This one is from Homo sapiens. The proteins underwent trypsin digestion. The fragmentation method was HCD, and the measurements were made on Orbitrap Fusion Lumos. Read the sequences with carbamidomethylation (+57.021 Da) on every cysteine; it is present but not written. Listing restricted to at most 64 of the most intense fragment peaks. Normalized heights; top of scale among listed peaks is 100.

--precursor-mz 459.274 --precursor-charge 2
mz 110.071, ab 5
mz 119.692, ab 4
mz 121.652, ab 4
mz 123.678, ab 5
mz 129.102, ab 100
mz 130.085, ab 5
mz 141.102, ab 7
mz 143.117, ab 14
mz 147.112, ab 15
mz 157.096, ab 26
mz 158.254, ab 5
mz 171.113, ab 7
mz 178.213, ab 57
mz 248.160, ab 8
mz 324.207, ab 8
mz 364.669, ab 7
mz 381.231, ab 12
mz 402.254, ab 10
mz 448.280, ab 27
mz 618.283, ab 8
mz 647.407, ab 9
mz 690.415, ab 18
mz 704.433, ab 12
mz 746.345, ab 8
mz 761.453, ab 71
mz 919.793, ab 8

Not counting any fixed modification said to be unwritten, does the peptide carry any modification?
Yes, it is modified: a diglycine remnant of ubiquitin on K4.

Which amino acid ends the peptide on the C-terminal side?
The residue is lysine (K).

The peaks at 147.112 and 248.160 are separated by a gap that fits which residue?
Taking the difference yields 101.048, in agreement with threonine (T), residue mass 101.048.

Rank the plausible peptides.
GVAK(gg)TVTK (0.99)

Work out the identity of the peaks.
a2 129.102
y1-NH3 130.085
int. VA-CO 143.117
y1 147.112
b2 157.096
int. VA 171.113
y2 248.160
y6(2+) 381.231
y4 448.280
y5 690.415
y6 761.453

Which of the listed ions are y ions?
y1, y2, y4, y5 and y6.

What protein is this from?
Pre-mRNA-processing-splicing factor 8 (PRPF8, Q6P2Q9), residues 667 to 674.

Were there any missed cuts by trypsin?
None.

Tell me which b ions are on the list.
b2.